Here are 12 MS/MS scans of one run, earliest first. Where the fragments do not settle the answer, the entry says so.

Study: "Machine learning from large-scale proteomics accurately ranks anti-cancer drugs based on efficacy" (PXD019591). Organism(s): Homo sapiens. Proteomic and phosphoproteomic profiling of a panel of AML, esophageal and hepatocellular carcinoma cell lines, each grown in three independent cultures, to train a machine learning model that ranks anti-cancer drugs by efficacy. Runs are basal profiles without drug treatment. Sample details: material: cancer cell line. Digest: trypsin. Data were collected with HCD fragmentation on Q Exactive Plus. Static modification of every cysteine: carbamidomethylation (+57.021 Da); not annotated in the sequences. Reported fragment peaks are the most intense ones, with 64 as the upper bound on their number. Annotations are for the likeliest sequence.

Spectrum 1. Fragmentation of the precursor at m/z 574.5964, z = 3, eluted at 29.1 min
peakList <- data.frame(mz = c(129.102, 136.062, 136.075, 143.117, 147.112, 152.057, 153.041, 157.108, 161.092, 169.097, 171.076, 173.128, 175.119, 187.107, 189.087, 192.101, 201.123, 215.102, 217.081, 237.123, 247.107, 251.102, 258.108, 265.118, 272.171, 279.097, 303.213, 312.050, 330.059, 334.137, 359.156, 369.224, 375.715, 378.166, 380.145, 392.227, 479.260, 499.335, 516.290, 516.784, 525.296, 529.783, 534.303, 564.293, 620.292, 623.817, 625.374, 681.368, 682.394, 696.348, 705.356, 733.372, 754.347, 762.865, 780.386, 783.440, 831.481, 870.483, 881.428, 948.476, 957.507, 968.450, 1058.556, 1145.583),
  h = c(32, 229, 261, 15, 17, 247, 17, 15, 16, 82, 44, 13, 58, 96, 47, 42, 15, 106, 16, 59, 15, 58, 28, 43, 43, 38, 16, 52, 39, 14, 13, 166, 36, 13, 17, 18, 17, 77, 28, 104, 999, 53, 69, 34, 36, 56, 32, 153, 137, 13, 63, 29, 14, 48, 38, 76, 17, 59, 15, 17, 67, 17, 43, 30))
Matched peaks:
y1: 147.11
y2: 303.21
y4: 499.34
y7: 780.39
y8: 881.43
y9: 968.45
y14(2+): 754.35
b2: 215.10
b3: 378.17
y1-H2O: 129.10
y6-H3PO4: 625.37
y6-H2O: 705.36
y7-H3PO4: 682.39
y8-H3PO4: 783.44
y8-H3PO4(2+): 392.23
y9-H3PO4: 870.48
y10-H3PO4: 957.51
y10-H3PO4(2+): 479.26
y11-H3PO4: 1058.56
y11-H3PO4(2+): 529.78
y12-H3PO4: 1145.58
y13-H3PO4(2+): 623.82
y15-H3PO4(2+): 762.87
a2: 187.11
internal-DYT: 380.15
imm. Y: 136.08
Interpretation: VDYTSTSSTGGS[Phospho]PVRK [99%]
Precursor mass error: +0.3 ppm; Matched intensity: 32%; Measured neutral mass: 1720.767 Da

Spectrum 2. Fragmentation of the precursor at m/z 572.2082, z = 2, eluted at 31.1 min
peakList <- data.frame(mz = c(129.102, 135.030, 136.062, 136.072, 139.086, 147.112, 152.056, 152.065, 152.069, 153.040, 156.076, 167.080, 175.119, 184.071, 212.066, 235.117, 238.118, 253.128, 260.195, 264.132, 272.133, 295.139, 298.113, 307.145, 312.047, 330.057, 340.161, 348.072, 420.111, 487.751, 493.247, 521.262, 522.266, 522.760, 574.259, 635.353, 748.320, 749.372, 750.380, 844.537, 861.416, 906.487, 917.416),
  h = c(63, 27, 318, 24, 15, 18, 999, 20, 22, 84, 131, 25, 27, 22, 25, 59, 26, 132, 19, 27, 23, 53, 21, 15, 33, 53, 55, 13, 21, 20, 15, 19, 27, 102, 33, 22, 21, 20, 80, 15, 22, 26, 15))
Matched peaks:
y1: 156.08
y2: 253.13
y3: 340.16
y5: 574.26
y7: 748.32
y2-H2O: 235.12
b2-NH3: 212.07
b3-H3PO4: 298.11
Interpretation: NNS[Phospho]SSSFSPH [85%]; alternatively something unlisted [15%]
Precursor mass error: -1.0 ppm; Matched intensity: 17%; Measured neutral mass: 1142.402 Da

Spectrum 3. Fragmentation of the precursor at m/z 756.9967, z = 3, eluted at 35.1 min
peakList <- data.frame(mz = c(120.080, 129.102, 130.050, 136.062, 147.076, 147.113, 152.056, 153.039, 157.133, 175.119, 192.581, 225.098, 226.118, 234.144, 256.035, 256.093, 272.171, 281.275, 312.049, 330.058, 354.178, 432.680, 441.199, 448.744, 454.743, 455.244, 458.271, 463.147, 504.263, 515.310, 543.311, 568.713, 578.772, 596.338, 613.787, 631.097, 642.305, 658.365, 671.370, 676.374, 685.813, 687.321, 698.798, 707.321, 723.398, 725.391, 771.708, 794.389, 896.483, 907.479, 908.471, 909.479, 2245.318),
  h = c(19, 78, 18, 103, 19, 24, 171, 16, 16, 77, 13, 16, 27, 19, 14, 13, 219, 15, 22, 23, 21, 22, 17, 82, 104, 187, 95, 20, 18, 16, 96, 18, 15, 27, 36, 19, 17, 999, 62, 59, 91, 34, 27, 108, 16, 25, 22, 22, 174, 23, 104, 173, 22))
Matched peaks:
y1: 147.11
y5: 543.31
y7: 671.37
y9: 896.48
y9(2+): 448.74
y1-H2O: 129.10
y6-H2O: 596.34
y10-NH3(2+): 504.26
b6-H3PO4: 687.32
imm. F: 120.08
Interpretation: EGFRQS[Phospho]PDCSQPQGAPAVEK as its M+1 isotope [75%]; alternatively EGFRQSPDCS[Phospho]QPQGAPAVEK as its M+1 isotope [15%]
Localization is not certain.
Measured neutral mass: 2267.968 Da (M+1 peak)

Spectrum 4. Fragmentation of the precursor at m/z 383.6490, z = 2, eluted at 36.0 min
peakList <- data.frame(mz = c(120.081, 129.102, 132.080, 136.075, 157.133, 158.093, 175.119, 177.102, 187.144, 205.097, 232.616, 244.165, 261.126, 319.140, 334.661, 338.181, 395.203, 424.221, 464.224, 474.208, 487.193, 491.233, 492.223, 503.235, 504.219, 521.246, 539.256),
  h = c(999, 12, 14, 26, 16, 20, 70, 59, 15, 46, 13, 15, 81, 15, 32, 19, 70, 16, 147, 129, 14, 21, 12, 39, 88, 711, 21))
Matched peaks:
b2: 205.10
y5-H3PO4: 464.22
y5-H3PO4(2+): 232.62
y6-H3PO4: 521.25
y6-H3PO4(2+): 261.13
a2: 177.10
parent-H3PO4(2+): 334.66
imm. F: 120.08
Interpretation: FGAPHAS[Phospho] [35%]; alternatively something unlisted [65%]
Measured neutral mass: 765.283 Da

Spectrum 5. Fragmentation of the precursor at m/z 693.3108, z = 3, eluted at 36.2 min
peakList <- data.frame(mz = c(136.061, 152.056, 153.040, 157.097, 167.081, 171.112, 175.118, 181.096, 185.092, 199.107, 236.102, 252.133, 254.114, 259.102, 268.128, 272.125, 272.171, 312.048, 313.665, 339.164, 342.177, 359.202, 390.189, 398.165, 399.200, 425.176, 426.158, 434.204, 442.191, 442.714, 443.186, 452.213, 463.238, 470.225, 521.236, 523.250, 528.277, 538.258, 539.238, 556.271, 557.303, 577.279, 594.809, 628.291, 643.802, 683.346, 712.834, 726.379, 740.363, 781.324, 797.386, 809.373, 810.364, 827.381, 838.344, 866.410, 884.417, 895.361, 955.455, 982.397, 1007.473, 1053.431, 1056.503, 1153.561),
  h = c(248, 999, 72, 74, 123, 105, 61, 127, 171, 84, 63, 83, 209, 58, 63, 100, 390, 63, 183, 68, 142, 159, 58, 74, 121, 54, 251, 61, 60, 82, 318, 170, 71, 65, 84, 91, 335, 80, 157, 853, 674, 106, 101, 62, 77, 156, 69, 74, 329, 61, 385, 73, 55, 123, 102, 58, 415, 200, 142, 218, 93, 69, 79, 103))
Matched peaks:
y1: 175.12
y2: 272.17
y3: 359.20
y5: 557.30
y7: 781.32
y8: 838.34
y9: 895.36
y10: 982.40
y11: 1053.43
b2: 185.09
b3: 272.13
b5: 443.19
b6: 556.27
b8: 740.36
b9: 827.38
y3-NH3: 342.18
y6-H3PO4(2+): 313.67
y7-H3PO4: 683.35
y9-H3PO4: 797.39
y9-H3PO4(2+): 399.20
y10-H3PO4: 884.42
y10-H3PO4(2+): 442.71
y11-H3PO4: 955.46
y12-H3PO4: 1056.50
y13-H3PO4: 1153.56
y13-H3PO4(2+): 577.28
y16-H3PO4(2+): 712.83
b2-H2O: 167.08
b3-H2O: 254.11
b5-H2O: 425.18
b5-NH3: 426.16
b6-H2O: 538.26
b6-NH3: 539.24
b9-H2O: 809.37
b9-NH3: 810.36
b11-H2O: 1007.47
a2: 157.10
a6: 528.28
internal-PT-CO: 171.11
internal-PT-H2O: 181.10
internal-PT: 199.11
internal-SGN: 259.10
internal-PSSPT: 470.23
Interpretation: PSSGNIPSSPTASGGGS[Phospho]PTSPR [99%]
Precursor mass error: -0.4 ppm; Matched intensity: 74%; Measured neutral mass: 2076.911 Da

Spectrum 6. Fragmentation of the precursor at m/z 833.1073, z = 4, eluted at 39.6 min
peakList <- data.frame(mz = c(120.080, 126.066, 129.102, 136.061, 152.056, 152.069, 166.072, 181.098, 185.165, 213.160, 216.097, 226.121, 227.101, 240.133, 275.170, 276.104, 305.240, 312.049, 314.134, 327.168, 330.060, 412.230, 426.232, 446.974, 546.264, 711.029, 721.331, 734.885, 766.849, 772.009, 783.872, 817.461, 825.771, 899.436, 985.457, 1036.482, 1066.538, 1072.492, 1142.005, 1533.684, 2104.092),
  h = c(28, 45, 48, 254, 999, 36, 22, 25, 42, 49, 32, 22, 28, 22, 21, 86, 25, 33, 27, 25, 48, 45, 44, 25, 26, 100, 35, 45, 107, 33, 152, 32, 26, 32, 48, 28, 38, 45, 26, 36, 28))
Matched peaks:
y2: 275.17
y3: 412.23
y9: 985.46
y10: 1072.49
y14(2+): 766.85
b2: 216.10
y1-H2O: 129.10
imm. F: 120.08
Interpretation: TNSDSALHQSTM[Oxidation]T[Phospho]PTQPESFSSGSQDVHQK as its M+1 isotope [20%]; alternatively TNSDS[Phospho]ALHQSTM[Oxidation]TPTQPESFSSGSQDVHQK as its M+1 isotope [10%]; alternatively TNS[Phospho]DSALHQSTM[Oxidation]TPTQPESFSSGSQDVHQK as its M+1 isotope [10%]; alternatively TNSDSALHQS[Phospho]TM[Oxidation]TPTQPESFSSGSQDVHQK as its M+1 isotope [10%]; alternatively something unlisted [50%]
Localization is not certain.
Measured neutral mass: 3328.400 Da (M+1 peak)

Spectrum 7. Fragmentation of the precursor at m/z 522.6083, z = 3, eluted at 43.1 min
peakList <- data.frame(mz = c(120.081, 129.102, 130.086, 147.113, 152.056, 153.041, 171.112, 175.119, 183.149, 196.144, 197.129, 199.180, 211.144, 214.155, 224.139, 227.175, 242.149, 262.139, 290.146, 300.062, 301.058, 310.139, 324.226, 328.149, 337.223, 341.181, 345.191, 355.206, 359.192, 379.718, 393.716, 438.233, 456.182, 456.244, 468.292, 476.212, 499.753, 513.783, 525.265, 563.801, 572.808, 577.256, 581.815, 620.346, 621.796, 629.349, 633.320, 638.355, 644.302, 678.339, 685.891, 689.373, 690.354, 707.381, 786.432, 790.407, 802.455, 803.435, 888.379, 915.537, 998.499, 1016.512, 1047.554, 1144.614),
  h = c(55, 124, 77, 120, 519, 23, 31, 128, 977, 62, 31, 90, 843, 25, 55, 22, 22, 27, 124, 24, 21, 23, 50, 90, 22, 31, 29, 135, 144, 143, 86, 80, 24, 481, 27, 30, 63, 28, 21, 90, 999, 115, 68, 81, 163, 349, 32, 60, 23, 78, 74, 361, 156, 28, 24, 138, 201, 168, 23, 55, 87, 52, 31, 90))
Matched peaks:
y1: 147.11
y2: 262.14
y3: 359.19
y4: 456.24
y8: 888.38
y11(2+): 621.80
y12(2+): 678.34
b2: 211.14
b3: 324.23
y1-H2O: 129.10
y1-NH3: 130.09
y3-H2O: 341.18
y4-H2O: 438.23
y5-H3PO4: 525.27
y8-H3PO4: 790.41
y10-H3PO4: 1047.55
y11-H3PO4: 1144.61
y11-H3PO4(2+): 572.81
y12-H3PO4(2+): 629.35
y13-H3PO4(2+): 685.89
a2: 183.15
internal-LL-CO: 199.18
internal-LL: 227.18
internal-PPD: 310.14
internal-PTR: 355.21
internal-LPTR: 468.29
internal-PTRPPA: 620.35
Interpretation: PLLPTRPPAS[Phospho]PPDK [98%]
Precursor mass error: +1.0 ppm; Matched intensity: 63%; Measured neutral mass: 1564.803 Da

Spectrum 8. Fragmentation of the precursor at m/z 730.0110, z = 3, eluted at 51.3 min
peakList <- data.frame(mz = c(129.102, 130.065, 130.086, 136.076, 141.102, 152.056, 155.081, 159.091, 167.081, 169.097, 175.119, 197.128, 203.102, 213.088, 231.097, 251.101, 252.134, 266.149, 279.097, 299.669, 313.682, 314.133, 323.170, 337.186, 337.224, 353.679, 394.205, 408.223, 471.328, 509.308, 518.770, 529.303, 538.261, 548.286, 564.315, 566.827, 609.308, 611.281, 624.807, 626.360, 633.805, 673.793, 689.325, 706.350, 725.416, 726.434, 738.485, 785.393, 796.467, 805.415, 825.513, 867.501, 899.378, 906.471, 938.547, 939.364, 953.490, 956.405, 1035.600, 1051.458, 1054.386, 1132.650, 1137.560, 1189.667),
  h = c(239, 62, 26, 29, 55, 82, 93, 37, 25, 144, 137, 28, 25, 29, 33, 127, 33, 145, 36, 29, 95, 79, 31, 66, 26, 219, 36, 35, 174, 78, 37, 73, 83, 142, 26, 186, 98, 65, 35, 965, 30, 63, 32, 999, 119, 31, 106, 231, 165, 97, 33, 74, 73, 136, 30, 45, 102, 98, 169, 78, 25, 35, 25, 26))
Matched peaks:
y1: 175.12
y5: 529.30
y6: 626.36
y6(2+): 313.68
y7: 725.42
y8: 796.47
y9: 867.50
y10: 938.55
y11: 1035.60
y12: 1132.65
y12(2+): 566.83
y13: 1189.67
b12: 1054.39
b11-H3PO4: 899.38
b12-H3PO4: 956.41
internal-GPP: 252.13
internal-PPA: 266.15
internal-GPPA: 323.17
internal-PPAA: 337.19
internal-PPAAA: 408.22
Interpretation: AASGGS[Phospho]GSENVGPPAAAVPGPLSR as its M+2 isotope [35%]; alternatively AASGGSGS[Phospho]ENVGPPAAAVPGPLSR as its M+2 isotope [30%]; alternatively AAS[Phospho]GGSGSENVGPPAAAVPGPLSR as its M+2 isotope [20%]
Localization is not certain.
Measured neutral mass: 2187.011 Da (M+2 peak)

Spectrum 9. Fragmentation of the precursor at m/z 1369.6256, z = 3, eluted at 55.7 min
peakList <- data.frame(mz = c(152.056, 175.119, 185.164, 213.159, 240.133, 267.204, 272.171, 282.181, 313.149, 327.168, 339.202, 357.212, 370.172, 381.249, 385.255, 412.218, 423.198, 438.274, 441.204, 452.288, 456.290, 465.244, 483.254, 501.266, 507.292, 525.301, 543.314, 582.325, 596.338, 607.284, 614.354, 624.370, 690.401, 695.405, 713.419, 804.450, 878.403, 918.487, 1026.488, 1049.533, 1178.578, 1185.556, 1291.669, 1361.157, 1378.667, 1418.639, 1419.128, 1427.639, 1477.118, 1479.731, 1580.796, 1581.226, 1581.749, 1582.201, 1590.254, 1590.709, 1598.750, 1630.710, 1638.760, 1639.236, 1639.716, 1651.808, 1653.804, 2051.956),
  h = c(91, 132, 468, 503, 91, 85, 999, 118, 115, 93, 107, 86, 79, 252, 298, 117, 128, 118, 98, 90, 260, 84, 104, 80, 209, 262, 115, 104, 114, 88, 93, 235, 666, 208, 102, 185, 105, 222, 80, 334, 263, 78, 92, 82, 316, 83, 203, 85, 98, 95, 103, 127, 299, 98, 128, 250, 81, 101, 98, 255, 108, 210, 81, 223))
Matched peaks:
y1: 175.12
y2: 272.17
y3: 385.26
y6: 690.40
y7: 804.45
y8: 918.49
y9: 1049.53
y10: 1178.58
y11: 1291.67
y12: 1378.67
y13: 1479.73
y14: 1580.80
y15: 1651.81
y19: 2051.96
y19(2+): 1026.49
b2: 213.16
b5: 456.29
b6: 543.31
b8: 713.42
y27-H3PO4(2+): 1427.64
y31-NH3(2+): 1639.72
b5-H2O: 438.27
b6-H2O: 525.30
b7-H2O: 624.37
b8-H2O: 695.41
a2: 185.16
internal-AIP: 282.18
internal-PGNT: 370.17
internal-PGNTA: 441.20
Interpretation: IVVGSSVAPGNTAPS[Phospho]PSS[Phospho]PTSPTSDATTSLEMNNPHAIPR as its M+2 isotope [25%]; alternatively IVVGSSVAPGNTAPS[Phospho]PSSPTS[Phospho]PTSDATTSLEMNNPHAIPR as its M+2 isotope [25%]; alternatively IVVGSSVAPGNTAPSPSS[Phospho]PTS[Phospho]PTSDATTSLEMNNPHAIPR as its M+2 isotope [15%]; alternatively IVVGSSVAPGNTAPS[Phospho]PS[Phospho]SPTSPTSDATTSLEMNNPHAIPR as its M+2 isotope [5%]; alternatively something unlisted [30%]
Localization is not certain.
Measured neutral mass: 4105.855 Da (M+2 peak)

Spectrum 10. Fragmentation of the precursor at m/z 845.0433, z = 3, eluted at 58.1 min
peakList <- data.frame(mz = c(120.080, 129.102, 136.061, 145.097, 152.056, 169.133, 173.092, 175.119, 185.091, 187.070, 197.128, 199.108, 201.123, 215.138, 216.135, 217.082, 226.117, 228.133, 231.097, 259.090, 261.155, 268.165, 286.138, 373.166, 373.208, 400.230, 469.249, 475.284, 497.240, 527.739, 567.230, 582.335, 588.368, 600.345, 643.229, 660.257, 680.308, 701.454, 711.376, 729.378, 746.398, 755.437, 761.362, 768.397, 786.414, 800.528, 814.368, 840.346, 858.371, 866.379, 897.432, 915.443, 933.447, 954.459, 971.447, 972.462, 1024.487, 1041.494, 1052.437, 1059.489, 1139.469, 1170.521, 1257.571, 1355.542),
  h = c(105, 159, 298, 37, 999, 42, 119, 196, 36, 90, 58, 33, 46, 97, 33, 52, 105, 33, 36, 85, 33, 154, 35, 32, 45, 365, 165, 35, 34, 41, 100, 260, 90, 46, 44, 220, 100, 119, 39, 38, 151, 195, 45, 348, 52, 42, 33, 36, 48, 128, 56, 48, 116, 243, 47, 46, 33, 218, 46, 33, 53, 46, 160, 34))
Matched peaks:
y1: 175.12
y3: 400.23
y4: 567.23
y5: 680.31
y7: 866.38
y9: 1052.44
y10: 1139.47
y12: 1355.54
b2: 173.09
b4: 373.21
b10: 933.45
y4-H3PO4: 469.25
y5-H3PO4: 582.34
y6-H3PO4: 711.38
y7-H3PO4: 768.40
y8-H3PO4: 897.43
y9-H3PO4: 954.46
y10-H3PO4: 1041.49
y12-H3PO4: 1257.57
b3-H2O: 268.17
b10-H2O: 915.44
a2: 145.10
internal-GE: 187.07
internal-TL-H2O: 197.13
internal-LS: 201.12
internal-TL: 215.14
internal-SE: 217.08
internal-PQ: 226.12
internal-GLD: 286.14
Interpretation: ATLSSTSGLDLMSESGEGEIS[Phospho]PQR as its M+1 isotope [99%]
Matched intensity: 51%; Measured neutral mass: 2532.108 Da (M+1 peak)

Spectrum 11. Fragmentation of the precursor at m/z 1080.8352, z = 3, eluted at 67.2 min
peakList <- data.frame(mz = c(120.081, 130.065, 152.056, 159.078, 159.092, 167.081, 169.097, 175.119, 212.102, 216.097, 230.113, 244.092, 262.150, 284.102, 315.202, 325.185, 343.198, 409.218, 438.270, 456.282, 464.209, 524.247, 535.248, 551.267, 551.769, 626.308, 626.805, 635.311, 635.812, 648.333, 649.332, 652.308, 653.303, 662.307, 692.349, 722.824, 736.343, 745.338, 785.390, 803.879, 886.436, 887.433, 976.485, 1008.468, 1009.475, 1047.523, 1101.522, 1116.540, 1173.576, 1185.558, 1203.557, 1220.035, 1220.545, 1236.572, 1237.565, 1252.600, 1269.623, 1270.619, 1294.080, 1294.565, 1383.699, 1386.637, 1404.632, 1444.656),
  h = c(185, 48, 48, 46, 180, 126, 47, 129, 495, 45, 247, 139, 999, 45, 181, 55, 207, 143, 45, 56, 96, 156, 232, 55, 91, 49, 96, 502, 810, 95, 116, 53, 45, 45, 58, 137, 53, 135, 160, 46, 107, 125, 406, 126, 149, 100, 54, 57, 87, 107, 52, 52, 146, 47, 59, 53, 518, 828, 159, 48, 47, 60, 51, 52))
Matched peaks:
y1: 175.12
y3: 409.22
y4: 524.25
y5: 652.31
y8: 976.49
y9: 1047.52
b2: 216.10
b12: 1236.57
y10-H3PO4: 1116.54
y11-H3PO4: 1203.56
y14-H3PO4: 1404.63
imm. F: 120.08
b12 M+1: 1237.57
Interpretation: QSGLGSQCTGLFSTTVLGGSSS[Phospho]APNLQDYAR as its M+1 isotope [65%]; alternatively QSGLGSQCTGLFSTTVLGGSS[Phospho]SAPNLQDYAR as its M+1 isotope [15%]; alternatively something unlisted [20%]
Localization is not certain.
Measured neutral mass: 3239.484 Da (M+1 peak)

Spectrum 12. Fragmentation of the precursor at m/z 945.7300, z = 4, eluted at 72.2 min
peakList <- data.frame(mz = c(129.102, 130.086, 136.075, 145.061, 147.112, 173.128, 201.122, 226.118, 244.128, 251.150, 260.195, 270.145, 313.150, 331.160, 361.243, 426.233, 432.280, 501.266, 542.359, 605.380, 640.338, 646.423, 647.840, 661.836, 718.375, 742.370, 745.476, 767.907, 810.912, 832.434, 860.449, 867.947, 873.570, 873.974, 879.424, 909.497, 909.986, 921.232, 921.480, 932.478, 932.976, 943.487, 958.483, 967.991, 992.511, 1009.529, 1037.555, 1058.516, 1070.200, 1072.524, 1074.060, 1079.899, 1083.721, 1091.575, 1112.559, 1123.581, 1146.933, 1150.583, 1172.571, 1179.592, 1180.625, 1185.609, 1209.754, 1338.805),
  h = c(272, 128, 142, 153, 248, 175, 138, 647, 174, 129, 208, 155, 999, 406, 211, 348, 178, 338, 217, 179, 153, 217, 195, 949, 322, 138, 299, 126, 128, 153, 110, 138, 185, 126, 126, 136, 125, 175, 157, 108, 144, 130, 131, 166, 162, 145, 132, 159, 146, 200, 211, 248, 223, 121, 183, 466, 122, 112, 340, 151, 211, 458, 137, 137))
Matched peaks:
y1: 147.11
y23(2+): 1172.57
b6: 605.38
b12(2+): 661.84
b13(2+): 718.38
b17(2+): 932.48
y1-H2O: 129.10
y1-NH3: 130.09
y2-NH3: 244.13
b17(2+) M+1: 932.98
Interpretation: AGHLILQDRASCLPAM[Oxidation]LLDPPPGSHVIDACAAPGNK as its M+1 isotope [30%]; alternatively IHPGIKPYECRECGQAFILGSQLIEHYRIHTG [15%]; alternatively something unlisted [55%]
Another sequence also explains some of the peaks.
Measured neutral mass: 3778.891 Da (M+1 peak)